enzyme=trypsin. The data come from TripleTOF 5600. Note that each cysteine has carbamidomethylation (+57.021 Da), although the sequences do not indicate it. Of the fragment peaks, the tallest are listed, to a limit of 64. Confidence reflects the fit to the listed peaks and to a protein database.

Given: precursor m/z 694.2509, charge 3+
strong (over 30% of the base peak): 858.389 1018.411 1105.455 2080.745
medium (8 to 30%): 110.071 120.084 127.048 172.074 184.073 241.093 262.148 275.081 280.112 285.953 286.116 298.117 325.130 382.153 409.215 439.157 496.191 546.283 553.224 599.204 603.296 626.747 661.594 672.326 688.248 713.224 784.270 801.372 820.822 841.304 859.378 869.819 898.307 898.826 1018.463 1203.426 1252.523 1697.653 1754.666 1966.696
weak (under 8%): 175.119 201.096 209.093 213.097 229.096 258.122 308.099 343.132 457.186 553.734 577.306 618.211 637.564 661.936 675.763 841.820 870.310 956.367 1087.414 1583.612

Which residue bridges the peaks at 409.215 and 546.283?
Observed 137.068, residue mass 137.059, matched to histidine (H).

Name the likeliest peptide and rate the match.
GGGGGGGGGGCFSCGES(ph)GHFSR (almost certain)

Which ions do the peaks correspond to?
110.07  imm H
120.08  imm F
172.07  b3
175.12  y1
229.10  b4
258.12  a5
262.15  y2
275.08  int. GGC
286.12  b5
325.13  b6-H2O
343.13  b6
382.15  b7-H2O
409.22  y3
457.19  b8
496.19  b9-H2O
546.28  y4
553.22  y10-H3PO4++
603.30  y5
661.59  p-H3PO4+++
672.33  y6-H3PO4
675.76  y11++
688.25  p-H2O+++
784.27  y13++
801.37  y7-H3PO4
820.82  y16-H3PO4++
841.30  y15++
858.39  y8-H3PO4
869.82  y16++
898.31  y17++
956.37  y8
1018.41  y9-H3PO4
1105.46  y10-H3PO4
1203.43  y10
1252.52  y11-H3PO4
1583.61  y15-H3PO4
1697.65  y17-H3PO4
1754.67  y18-H3PO4
1966.70  y20
2080.75  p

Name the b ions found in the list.
b3, b4, b5, b6 and b8.

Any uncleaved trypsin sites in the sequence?
No.

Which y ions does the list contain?
y1, y2, y3, y4, y5, y8, y10, y11, y13, y15, y16, y17 and y20.